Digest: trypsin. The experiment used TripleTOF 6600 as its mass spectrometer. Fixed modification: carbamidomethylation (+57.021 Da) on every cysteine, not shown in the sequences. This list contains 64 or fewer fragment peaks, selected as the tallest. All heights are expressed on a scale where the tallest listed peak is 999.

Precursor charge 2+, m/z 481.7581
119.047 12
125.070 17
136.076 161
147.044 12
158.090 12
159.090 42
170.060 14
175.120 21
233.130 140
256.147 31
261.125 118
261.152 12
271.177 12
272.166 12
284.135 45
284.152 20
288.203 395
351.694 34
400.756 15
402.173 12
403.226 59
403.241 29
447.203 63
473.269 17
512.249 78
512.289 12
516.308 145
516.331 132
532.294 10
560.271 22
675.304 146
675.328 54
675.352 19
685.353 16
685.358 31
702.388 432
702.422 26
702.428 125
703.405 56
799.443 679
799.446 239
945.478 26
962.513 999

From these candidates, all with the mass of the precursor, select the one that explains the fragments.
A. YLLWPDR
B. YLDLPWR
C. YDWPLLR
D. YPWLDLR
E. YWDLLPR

D.

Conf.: secure
Identified fragments: 136.076 [imm(Y)], 158.090 [y1-NH3], 159.090 [imm(W)], 175.120 [y1], 233.130 [a2], 261.125 [b2], 271.177 [y2-NH3], 288.203 [y2], 351.694 [y5²⁺], 403.226 [y3], 447.203 [b3], 512.249 [internal-PWLD], 516.308 [y4], 675.304 [b5], 685.358 [y5-NH3], 702.388 [y5], 799.446 [y6]